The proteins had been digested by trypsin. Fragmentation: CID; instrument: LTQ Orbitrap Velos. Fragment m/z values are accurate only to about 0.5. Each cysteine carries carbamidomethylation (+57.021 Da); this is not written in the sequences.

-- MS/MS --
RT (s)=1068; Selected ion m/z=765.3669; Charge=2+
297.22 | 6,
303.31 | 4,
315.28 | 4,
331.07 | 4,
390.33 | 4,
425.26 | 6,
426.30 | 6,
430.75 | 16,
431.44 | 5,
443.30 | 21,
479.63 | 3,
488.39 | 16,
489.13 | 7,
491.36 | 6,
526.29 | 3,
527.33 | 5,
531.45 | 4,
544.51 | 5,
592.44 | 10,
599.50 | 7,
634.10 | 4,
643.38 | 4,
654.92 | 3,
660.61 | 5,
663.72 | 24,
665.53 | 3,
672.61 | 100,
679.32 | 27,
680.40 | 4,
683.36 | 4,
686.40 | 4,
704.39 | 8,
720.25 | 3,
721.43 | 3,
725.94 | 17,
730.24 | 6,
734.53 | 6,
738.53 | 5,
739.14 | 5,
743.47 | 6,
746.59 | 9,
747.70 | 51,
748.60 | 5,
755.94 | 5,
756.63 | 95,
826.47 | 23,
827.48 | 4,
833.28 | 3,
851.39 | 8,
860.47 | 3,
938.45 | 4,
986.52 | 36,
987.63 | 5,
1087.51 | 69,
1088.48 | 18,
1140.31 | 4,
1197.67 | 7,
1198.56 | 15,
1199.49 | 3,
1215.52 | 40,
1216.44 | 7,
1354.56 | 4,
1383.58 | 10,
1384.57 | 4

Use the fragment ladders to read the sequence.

The precursor is at m/z 765.3669, its charge is 2+, and its neutral mass is 1528.719 Da.

y series from the C-terminal end, starting value H2O + H+ (19.018):
y? 303.31: +284.29 = a gap, perhaps F + H, or H + M(+15.99), or K/Q + R
y? 390.33: +87.02 = S
y? 491.36: +101.03 = T
y? 592.44: +101.08 = T
y? 679.32: +86.88 = S
y? 826.47: +147.15 = F
y? 986.52: +160.05 = C(+57.02)
y? 1087.51: +100.99 = T
y? 1215.52: +128.01 = K/Q
Interval from the last y ion to the full peptide (MH+): 314.21 = a gap, perhaps K/Q + W

b ladder from the N-terminus, baseline proton = 1.007:
b? 315.28: +314.27 = a gap, perhaps K/Q + W
b? 443.30: +128.02 = K/Q
b? 704.39: +261.09 = a gap, perhaps C(+57.02) + T, or F + N, or M(+15.99) + N
b? 851.39: +147.00 = F
b? 938.45: +87.06 = S
b? 1383.58: +445.13 = a gap, left open
From the last b ion to the whole peptide (MH+ - H2O): 128.14 = K/Q

Between the cleavages of b 1383.58 and y 303.31, by the precursor mass: 156.16 = a gap, perhaps R, or G + V

From these steps alone: <gap 314.27>(K/Q)TCFSTTS<gap 156.16>(K/Q).

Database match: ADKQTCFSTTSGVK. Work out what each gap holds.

- ADK: calculated 314.159, observed 314.27
- GV: calculated 156.090, observed 156.16
The peptide's calculated mass is 1528.719 Da.

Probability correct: 0.99
Interpreted peaks: 672.61 y12^2, 756.63 parent-H2O^2, 1087.51 y10, 1215.52 y11, 986.52 y9, 679.32 y7, 826.47 y8, 443.30 b4, 1088.48 y10 13C, 1198.56 y11-NH3, 1383.58 b13, 592.44 y6, 851.39 b7, 704.39 b6, 1216.44 y11 13C, 1197.67 y11-H2O, 491.36 y5, 297.22 b3-H2O, 426.30 b4-NH3, 425.26 b4-H2O, 987.63 y9 13C, 527.33 b5-NH3, 1384.57 b13 13C, 686.40 b6-H2O, 390.33 y4, 827.48 y8 13C, 303.31 y3, 938.45 b8, 680.40 y7 13C, 315.28 b3, 526.29 b5-H2O, 833.28 b7-H2O, 1199.49 y11-NH3 13C